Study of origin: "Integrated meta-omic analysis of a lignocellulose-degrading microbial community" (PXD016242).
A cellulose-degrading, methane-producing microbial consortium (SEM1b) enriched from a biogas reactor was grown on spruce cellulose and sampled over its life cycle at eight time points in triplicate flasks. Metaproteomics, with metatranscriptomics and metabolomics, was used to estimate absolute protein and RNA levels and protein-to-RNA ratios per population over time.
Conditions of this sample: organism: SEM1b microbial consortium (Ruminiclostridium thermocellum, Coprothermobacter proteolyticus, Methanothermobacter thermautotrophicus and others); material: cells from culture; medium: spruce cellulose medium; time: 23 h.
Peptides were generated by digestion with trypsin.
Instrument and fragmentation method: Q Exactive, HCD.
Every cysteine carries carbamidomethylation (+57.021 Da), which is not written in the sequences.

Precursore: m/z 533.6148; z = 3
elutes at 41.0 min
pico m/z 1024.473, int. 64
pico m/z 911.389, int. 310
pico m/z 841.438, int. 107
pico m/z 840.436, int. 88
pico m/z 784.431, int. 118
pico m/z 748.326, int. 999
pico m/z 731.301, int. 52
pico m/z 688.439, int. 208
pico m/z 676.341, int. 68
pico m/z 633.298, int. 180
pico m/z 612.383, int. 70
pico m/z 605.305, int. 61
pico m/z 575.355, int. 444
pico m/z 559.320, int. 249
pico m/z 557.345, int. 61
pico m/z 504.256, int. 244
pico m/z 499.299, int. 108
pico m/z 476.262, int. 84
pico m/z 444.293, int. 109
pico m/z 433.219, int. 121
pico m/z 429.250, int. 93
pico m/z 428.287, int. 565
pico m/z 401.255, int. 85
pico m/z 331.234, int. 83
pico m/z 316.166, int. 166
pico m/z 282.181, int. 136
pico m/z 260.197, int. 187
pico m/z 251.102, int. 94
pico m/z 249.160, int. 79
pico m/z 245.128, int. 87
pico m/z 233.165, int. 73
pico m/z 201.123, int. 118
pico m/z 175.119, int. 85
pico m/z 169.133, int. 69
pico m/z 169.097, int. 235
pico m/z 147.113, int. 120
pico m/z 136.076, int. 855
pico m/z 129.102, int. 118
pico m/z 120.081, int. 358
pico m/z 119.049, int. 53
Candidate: REFAEDYIFPAIK
How sure: high
Modifications: none
Formula: C76H111N17O21
Calculated mass: 1597.8140 Da
Precursor error: +5.3 ppm
Share of listed intensity explained: 78%
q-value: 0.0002
Protein: Argininosuccinate synthase (argG, O27322)
Residues: 70-82
Taxon: Methanothermobacter thermautotrophicus
Residues the ladder does not order: R1-F3
Explained peaks: 748.326 = b6, 136.076 = immonium Y, 428.287 = y4, 575.355 = y5, 120.081 = immonium F, 911.389 = b7, 504.256 = b4, 169.097 = int. PA, 688.439 = y6, 260.197 = y2, 633.298 = b5, 316.166 = int. FPA, 282.181 = int. PAI, 433.219 = b3, 147.113 = y1, 129.102 = y1-H2O, 429.250 = int. IFPA, 245.128 = int. FP, 476.262 = a4, 331.234 = y3, 1024.473 = b8, 605.305 = a5, 731.301 = b6-NH3